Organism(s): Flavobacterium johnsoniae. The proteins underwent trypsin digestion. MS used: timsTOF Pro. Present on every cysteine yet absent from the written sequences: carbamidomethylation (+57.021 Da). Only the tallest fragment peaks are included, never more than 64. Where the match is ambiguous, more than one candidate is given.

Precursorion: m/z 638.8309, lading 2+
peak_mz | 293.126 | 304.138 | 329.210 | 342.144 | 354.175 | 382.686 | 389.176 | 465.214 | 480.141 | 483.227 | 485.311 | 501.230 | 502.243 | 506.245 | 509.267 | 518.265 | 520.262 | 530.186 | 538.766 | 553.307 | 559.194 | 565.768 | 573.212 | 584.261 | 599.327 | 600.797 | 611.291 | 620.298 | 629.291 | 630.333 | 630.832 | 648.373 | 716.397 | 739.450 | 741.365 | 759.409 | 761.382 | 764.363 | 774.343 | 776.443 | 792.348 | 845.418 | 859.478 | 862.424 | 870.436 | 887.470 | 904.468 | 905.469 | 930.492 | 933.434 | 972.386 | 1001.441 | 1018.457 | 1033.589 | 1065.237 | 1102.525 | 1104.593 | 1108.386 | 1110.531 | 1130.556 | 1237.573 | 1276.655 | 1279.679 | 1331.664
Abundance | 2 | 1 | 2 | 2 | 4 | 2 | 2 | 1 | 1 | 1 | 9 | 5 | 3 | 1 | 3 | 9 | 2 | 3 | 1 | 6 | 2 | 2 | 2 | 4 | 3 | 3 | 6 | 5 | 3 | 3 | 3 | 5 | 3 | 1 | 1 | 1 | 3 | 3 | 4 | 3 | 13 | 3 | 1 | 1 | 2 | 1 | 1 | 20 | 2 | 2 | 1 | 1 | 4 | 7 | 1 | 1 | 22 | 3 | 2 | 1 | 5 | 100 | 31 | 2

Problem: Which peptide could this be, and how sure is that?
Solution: GDAKEQYPQIK
Confidence in the match: very high, 99%
Not ruled out: none

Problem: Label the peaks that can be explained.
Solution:
- 354.175: b4-H2O+
- 483.227: b5-H2O+
- 485.311: y4+
- 501.230: b5+
- 565.768: b10++
- 629.291: b6+
- 648.373: y5+
- 759.409: y6-NH3+
- 764.363: a7+
- 774.343: b7-H2O+
- 776.443: y6+
- 792.348: b7+
- 887.470: y7-H2O+
- 905.469: y7+
- 1104.593: y9+
- 1130.556: b10+
- 1276.655: parent+

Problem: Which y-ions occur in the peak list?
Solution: y4, y5, y6, y7 and y9.

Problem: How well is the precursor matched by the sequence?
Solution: The mass error is +1.0 ppm, as the calculated m/z is 638.8302.